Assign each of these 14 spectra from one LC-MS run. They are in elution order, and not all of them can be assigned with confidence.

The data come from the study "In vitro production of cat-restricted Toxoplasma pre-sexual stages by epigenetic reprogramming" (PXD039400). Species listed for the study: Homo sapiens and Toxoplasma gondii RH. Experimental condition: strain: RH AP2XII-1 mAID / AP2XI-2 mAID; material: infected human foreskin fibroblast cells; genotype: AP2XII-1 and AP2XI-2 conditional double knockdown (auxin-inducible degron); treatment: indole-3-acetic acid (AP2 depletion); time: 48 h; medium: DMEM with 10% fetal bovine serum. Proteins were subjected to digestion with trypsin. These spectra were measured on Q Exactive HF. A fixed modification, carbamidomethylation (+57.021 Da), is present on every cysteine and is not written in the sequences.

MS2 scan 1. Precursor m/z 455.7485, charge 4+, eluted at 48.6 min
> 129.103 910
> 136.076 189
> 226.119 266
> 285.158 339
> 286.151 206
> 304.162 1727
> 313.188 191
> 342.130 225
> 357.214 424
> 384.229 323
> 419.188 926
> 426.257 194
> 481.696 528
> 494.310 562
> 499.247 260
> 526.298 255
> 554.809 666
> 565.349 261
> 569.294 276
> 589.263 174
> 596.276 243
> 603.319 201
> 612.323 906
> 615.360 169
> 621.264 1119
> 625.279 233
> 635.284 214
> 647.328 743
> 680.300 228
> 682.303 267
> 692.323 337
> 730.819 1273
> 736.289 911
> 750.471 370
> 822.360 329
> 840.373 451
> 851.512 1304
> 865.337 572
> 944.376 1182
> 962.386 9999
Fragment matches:
y1-H2O: 129.103
b4: 313.188
b5: 384.229
y8 2+: 426.257
y4: 494.310
b7: 526.298
y11 2+: 554.809
y5: 565.349
y12-H2O 2+: 603.319
y12 2+: 612.323
y7: 750.471
y8: 851.512
Candidate: AAVAAAAAN[Deamidated]GAETGKAPHLK
Reliability: fairly high
Mods: deamidation on N9 | From protein: Immune mapped protein 2 N-terminal domain-containing protein (BN1205_023360, A0A0F7V463) | Organism: Toxoplasma gondii

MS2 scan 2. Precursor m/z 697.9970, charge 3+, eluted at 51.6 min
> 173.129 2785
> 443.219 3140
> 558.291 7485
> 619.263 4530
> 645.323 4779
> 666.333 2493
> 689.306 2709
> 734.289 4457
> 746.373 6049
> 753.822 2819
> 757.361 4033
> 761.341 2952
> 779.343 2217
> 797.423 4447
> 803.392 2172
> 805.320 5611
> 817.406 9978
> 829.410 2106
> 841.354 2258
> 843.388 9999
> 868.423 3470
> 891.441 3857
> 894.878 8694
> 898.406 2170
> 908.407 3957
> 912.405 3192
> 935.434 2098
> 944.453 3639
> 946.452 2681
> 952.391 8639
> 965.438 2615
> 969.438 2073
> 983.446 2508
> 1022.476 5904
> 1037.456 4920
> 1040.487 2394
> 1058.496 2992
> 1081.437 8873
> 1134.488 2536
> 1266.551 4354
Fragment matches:
y5: 558.291
y6: 645.323
y7: 746.373
y8: 817.406
b17-H2O 2+: 935.434
b8: 944.453
y9: 946.452
b9-H2O: 1040.487
b9: 1058.496
Candidate: SEELKIEDNSEATSPQEGK picked at isotope +1
Reliability: fairly high
Mods: none | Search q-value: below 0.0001 | From protein: Uncharacterized protein (TGRH88_034210, A0A7J6K5G0) | Organism: Toxoplasma gondii

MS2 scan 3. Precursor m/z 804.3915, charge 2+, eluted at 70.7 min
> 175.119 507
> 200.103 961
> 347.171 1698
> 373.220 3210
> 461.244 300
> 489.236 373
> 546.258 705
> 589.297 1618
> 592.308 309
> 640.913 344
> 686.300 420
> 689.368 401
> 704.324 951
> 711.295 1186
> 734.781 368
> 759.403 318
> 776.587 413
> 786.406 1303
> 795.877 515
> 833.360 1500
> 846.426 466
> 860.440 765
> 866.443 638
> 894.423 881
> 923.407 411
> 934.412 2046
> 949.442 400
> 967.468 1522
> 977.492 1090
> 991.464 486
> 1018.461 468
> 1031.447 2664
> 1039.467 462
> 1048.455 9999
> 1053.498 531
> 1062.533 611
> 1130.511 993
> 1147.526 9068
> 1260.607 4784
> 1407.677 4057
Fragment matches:
y1: 175.119
b2: 200.103
b3: 347.171
y3: 373.220
y5: 589.297
y6: 704.324
y7: 833.360
y8: 934.412
y9: 1048.455
y10: 1147.526
y11: 1260.607
y12: 1407.677
Candidate: AQFLVNTEDTDPTR picked at isotope +1
Reliability: high
Mods: none | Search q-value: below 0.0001 | From protein: Ribosomal protein L9, N-terminal domain protein (BN1205_031030, B9QN78) | Organism: Toxoplasma gondii

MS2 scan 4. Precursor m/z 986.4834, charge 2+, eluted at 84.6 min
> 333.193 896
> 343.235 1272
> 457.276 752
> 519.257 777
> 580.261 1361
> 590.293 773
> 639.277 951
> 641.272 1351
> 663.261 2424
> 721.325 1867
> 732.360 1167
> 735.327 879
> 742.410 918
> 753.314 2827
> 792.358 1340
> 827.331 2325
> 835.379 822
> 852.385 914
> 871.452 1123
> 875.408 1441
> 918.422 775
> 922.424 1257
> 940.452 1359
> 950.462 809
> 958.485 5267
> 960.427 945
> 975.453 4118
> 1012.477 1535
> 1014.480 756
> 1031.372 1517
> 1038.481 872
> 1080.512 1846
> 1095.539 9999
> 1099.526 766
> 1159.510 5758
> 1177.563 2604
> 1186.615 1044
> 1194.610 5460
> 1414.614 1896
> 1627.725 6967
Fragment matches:
y3: 343.235
y4: 457.276
b6: 663.261
y7: 742.410
y8: 871.452
b8: 875.408
y9: 958.485
b9: 1012.477
y10: 1095.539
y11: 1194.610
b13: 1414.614
b15: 1627.725
Candidate: AFEEADIVHSEGEVNPVK picked at isotope +2
Reliability: high
Mods: none | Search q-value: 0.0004 | From protein: Obg-like ATPase 1 (BN1205_031520, B9PZI4) | Organism: Toxoplasma gondii

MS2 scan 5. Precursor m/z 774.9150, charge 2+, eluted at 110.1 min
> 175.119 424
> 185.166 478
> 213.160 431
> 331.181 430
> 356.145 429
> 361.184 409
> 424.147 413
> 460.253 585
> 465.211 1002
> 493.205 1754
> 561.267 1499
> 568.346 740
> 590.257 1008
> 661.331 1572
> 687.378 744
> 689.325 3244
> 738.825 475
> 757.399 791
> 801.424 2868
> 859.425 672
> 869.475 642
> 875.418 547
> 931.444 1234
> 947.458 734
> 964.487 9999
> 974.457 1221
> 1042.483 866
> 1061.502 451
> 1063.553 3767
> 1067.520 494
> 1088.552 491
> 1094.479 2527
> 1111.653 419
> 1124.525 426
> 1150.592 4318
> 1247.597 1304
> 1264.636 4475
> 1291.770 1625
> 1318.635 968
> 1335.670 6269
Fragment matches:
y1: 175.119
a2: 185.166
b2: 213.160
y3: 361.184
y4: 460.253
y6: 687.378
y7: 801.424
y8-NH3: 947.458
y8: 964.487
y9: 1063.553
y10: 1150.592
y11-NH3: 1247.597
y11: 1264.636
y12-NH3: 1318.635
y12: 1335.670
Candidate: VLANSVYNNIVADR picked at isotope +1
Reliability: high
Mods: none | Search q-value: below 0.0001 | From protein: DNA/RNA-binding protein KIN17 (BN1205_033870, V4Z9P9) | Organism: Toxoplasma gondii

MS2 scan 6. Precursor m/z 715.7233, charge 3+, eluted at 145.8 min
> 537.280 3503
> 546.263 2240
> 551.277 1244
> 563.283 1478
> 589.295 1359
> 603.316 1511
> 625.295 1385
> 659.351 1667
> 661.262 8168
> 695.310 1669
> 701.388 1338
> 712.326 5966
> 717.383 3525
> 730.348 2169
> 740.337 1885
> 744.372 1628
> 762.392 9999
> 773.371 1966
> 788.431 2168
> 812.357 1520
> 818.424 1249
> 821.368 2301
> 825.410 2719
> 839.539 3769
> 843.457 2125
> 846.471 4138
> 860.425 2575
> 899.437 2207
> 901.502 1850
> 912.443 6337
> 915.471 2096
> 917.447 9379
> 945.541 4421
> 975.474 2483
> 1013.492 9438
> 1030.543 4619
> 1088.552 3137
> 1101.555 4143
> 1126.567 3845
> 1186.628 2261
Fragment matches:
y6: 717.383
y15 2+: 843.457
y8: 975.474
y9: 1088.552
Candidate: VTASVLLEGGKIEEEATIQR picked at isotope +2
Reliability: low

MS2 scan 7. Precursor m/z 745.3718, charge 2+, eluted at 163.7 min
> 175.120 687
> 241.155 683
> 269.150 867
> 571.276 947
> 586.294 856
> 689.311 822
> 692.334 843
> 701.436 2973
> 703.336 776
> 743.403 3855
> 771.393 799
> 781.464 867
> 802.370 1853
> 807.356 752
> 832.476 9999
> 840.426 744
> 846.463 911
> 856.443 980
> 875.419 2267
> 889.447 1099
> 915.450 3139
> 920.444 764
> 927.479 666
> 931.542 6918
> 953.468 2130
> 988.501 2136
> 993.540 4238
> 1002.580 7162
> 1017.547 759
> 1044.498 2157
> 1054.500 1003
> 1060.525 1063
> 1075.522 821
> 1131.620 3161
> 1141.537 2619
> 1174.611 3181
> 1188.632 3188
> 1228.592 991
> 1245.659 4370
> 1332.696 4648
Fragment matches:
y9 2+: 571.276
y4: 586.294
y6: 802.370
y7: 915.450
y8: 1044.498
y9: 1141.537
y10: 1228.592
Candidate: IFSPELSEFYEK picked at isotope +1
Reliability: fairly high
Mods: none | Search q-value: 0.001

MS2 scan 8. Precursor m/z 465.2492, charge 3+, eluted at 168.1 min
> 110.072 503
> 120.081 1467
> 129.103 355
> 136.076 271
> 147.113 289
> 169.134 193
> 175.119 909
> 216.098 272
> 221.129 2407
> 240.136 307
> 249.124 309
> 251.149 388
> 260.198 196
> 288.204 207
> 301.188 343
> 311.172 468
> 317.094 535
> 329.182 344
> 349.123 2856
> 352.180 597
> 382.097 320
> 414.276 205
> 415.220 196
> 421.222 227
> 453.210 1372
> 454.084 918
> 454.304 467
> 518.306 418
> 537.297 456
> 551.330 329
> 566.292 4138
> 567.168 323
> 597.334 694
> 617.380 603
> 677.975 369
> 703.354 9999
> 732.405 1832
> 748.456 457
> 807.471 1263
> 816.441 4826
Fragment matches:
imm H: 110.072
imm F: 120.081
imm Y: 136.076
y1: 175.119
int AGS: 216.098
a2: 221.129
b2: 249.124
int LH: 251.149
int AGSL: 329.182
y5 2+: 352.180
y3: 453.210
y9 2+: 537.297
y4: 566.292
y5: 703.354
y6: 816.441
Candidate: TFAGSLLHLYDR picked at isotope +1
Reliability: high
Mods: none | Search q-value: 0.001 | From protein: HECT-domain (Ubiquitin-transferase) domain-containing protein (BN1205_085020, V4ZFJ6) | Organism: Toxoplasma gondii

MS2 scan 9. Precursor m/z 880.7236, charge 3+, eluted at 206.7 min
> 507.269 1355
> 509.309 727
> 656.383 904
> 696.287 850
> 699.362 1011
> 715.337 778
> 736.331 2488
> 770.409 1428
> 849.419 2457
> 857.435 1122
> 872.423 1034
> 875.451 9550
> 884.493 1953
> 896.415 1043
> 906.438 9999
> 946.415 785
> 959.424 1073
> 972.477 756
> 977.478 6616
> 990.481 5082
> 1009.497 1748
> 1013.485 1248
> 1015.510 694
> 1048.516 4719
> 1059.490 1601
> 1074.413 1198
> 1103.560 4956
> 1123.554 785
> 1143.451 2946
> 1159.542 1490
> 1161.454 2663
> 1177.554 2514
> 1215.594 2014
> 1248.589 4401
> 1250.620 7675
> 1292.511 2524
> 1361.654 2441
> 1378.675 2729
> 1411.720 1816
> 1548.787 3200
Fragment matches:
y4: 507.269
y6: 736.331
y7: 849.419
y8: 906.438
y9: 977.478
y10: 1048.516
b10: 1074.413
b11-H2O: 1143.451
y11-H2O: 1159.542
b11: 1161.454
y11: 1177.554
y12: 1248.589
b12: 1292.511
Candidate: SLQDEDGDVDSMVAEAAGLNDCLSK picked at isotope +1
Reliability: fairly high
Mods: only the fixed ones | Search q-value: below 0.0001 | From protein: HEAT repeat-containing protein (BN1205_026320, B6KJ39) | Organism: Toxoplasma gondii

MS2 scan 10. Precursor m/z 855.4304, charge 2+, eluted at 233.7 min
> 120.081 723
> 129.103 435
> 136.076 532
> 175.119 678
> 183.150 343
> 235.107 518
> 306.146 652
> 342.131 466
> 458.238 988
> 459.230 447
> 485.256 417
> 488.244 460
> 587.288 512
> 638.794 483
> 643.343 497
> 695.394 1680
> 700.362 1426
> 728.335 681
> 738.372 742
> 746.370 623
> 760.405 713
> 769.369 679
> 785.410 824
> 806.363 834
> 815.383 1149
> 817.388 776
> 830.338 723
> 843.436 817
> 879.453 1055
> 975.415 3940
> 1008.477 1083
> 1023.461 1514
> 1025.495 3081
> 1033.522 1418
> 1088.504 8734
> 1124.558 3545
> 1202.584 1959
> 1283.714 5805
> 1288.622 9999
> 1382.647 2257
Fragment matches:
imm Y: 136.076
y1: 175.119
b2: 235.107
b3: 306.146
y4: 458.238
b5-H2O: 488.244
y5: 587.288
y6: 700.362
y7: 815.383
y8: 975.415
y9: 1088.504
y11: 1288.622
Candidate: YAALSILCDIEGPER picked at isotope +3
Reliability: high
Mods: only the fixed ones | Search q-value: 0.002

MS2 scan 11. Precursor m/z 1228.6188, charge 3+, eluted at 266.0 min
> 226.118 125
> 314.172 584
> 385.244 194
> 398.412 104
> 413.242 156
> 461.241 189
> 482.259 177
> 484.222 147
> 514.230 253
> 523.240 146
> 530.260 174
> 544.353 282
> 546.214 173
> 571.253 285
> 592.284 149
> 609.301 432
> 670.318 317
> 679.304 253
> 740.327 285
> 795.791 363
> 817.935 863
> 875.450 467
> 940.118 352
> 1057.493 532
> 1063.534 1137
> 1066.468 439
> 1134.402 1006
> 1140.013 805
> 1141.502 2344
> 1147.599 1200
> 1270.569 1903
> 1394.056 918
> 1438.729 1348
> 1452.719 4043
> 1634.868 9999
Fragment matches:
int PQ: 226.118
b3: 314.172
a4: 385.244
b4: 413.242
int VDVF: 461.241
y4: 544.353
int PQSGNS: 571.253
y13 2+: 817.935
b8: 875.450
y9: 1147.599
y11: 1438.729
y26 2+: 1452.719
y13: 1634.868
Candidate: VVDVFSMPQSGNSVSVEAVDPVYQTEMLEQLKR picked at isotope +2
Reliability: fairly high
Mods: none | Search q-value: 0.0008 | From protein: 26S proteasome non-ATPase subunit, putative (BN1205_017070, B9PHM3) | Organism: Toxoplasma gondii

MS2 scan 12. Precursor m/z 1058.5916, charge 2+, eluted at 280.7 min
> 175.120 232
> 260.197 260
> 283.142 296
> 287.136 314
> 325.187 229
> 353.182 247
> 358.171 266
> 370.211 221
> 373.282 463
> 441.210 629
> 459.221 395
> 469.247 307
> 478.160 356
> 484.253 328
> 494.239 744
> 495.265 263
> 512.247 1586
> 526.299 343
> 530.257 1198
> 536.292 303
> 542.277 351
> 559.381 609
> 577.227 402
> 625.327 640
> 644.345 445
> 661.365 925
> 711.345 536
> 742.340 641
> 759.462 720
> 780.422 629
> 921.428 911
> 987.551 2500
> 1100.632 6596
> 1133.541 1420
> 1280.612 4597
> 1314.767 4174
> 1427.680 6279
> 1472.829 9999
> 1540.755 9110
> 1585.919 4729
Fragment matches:
y2: 260.197
int TGGA: 287.136
y3: 373.282
b6-H2O: 441.210
b6: 459.221
b7-H2O: 512.247
b7: 530.257
y5: 559.381
b8-H2O: 625.327
y7: 759.462
y9: 987.551
y10: 1100.632
y12: 1314.767
y14: 1472.829
y15: 1585.919
Candidate: AATTGGAISATILNNAESVILK picked at isotope +1
Reliability: fairly high
Mods: none | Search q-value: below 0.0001 | From protein: FACT complex subunit (BN1205_052330, A0A125YHC5) | Organism: Toxoplasma gondii

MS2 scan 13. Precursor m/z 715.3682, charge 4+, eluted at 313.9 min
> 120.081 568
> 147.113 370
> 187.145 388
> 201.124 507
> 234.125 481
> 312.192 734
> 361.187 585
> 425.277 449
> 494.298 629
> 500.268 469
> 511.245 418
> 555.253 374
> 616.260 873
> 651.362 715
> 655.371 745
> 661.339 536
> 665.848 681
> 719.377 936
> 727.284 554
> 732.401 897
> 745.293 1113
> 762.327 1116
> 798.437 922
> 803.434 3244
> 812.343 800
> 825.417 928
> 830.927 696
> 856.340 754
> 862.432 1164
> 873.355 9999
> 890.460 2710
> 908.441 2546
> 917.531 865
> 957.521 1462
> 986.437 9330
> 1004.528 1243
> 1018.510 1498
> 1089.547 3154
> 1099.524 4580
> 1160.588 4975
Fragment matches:
imm F: 120.081
y1: 147.113
b6: 616.260
y12 2+: 665.848
b7-H2O: 727.284
b7: 745.293
b8-NH3: 856.340
b8: 873.355
y7: 890.460
b9: 986.437
y8: 1018.510
y9: 1089.547
b10: 1099.524
y10: 1160.588
Candidate: KGDEGEEQLLVDLTGLAAQHCFSVLK picked at isotope +1
Reliability: fairly high
Mods: only the fixed ones | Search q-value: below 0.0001 | From protein: 16S rRNA (uracil(1498)-N(3))-methyltransferase (BN1205_039230, V4Z287) | Organism: Toxoplasma gondii

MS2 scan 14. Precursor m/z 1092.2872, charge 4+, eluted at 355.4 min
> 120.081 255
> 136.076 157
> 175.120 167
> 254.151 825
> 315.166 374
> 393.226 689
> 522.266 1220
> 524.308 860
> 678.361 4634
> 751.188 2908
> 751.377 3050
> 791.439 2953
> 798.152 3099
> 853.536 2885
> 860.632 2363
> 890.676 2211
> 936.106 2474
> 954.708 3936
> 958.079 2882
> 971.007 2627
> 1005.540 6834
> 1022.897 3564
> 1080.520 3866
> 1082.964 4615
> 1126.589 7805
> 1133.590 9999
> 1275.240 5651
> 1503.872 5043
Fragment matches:
imm F: 120.081
imm Y: 136.076
y1: 175.120
b3-H2O: 254.151
y3: 393.226
y4: 522.266
y6: 678.361
y7: 791.439
y9: 1005.540
y10: 1133.590
Candidate: LSALGNNVACNDYVALLHTDM[Oxidation]DKETEEIVQDVLGVEAFR picked at isotope +1
Reliability: low